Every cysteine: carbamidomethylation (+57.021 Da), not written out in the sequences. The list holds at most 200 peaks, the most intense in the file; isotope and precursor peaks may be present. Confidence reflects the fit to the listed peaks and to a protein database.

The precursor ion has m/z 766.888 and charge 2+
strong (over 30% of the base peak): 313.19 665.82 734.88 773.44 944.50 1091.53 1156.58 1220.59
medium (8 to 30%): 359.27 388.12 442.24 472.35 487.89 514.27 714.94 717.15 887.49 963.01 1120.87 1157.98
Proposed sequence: ALQEM[+15.9949]GNGEDLLVK 99%
Modifications: oxidation on M5
Calculated mass: 1531.7552 Da
Share of listed intensity explained: 70%
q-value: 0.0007
Measured neutral mass: 1531.761 Da
Peak annotations: b3 313.19; y3 359.27; y4 472.35; y12-H2O++ 665.82; y7 773.44; y8 887.49; y9 944.50; y10 1091.53; y11-CH4SO 1156.58; y11 1220.59

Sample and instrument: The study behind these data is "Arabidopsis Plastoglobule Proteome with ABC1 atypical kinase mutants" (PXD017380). Sample: Arabidopsis thaliana. Conditions of this sample: strain: Col-0; time: 2.5 weeks growth; medium: soil, 16 hour photoperiod. The enzyme used for digestion was trypsin. The measurements were made on Q Exactive.